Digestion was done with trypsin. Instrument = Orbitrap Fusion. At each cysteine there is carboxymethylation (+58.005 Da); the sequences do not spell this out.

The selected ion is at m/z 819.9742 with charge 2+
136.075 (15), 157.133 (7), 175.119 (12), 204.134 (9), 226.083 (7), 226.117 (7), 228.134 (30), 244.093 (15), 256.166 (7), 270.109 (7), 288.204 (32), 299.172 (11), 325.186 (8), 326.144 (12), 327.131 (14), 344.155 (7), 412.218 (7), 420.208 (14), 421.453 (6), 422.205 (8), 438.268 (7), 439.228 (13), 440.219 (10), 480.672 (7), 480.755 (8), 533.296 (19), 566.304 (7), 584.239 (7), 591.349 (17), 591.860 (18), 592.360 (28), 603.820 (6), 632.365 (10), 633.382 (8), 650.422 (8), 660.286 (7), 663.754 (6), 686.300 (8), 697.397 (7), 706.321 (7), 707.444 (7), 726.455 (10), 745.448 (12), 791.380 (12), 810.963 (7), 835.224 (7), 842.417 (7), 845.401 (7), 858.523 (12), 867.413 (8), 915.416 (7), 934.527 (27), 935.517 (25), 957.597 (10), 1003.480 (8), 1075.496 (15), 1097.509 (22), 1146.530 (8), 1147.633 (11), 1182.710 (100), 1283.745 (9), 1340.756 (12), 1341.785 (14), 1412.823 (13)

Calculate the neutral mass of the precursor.
Computed: 1637.934 Da. Method: (m/z − 1.00728) × 2.

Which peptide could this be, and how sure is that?
1) INAGTPQVLLVLTDGK: secure, 99%

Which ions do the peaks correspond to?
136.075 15 ?
157.133 7 ?
175.119 12 ?
204.134 9 y2
226.083 7 ?
226.117 7 ?
228.134 30 b2
244.093 15 ?
256.166 7 ?
270.109 7 ?
288.204 32 ?
299.172 11 b3
325.186 8 int PQV
326.144 12 ?
327.131 14 ?
344.155 7 int NAGT
412.218 7 ?
420.208 14 y4
421.453 6 ?
422.205 8 ?
438.268 7 int PQVL
439.228 13 b5-H2O
440.219 10 b5-NH3
480.672 7 ?
480.755 8 ?
533.296 19 y5
566.304 7 ?
584.239 7 ?
591.349 17 ?
591.860 18 y11++
592.360 28 ?
603.820 6 ?
632.365 10 y6
633.382 8 y12-H2O++
650.422 8 int PQVLLV
660.286 7 ?
663.754 6 ?
686.300 8 ?
697.397 7 y14-H2O++
706.321 7 ?
707.444 7 ?
726.455 10 ?
745.448 12 y7
791.380 12 ?
810.963 7 parent-H2O++
835.224 7 ?
842.417 7 ?
845.401 7 ?
858.523 12 y8
867.413 8 ?
915.416 7 ?
934.527 27 ?
935.517 25 ?
957.597 10 y9
1003.480 8 ?
1075.496 15 ?
1097.509 22 ?
1146.530 8 ?
1147.633 11 ?
1182.710 100 y11
1283.745 9 y12
1340.756 12 y13
1341.785 14 ?
1412.823 13 ?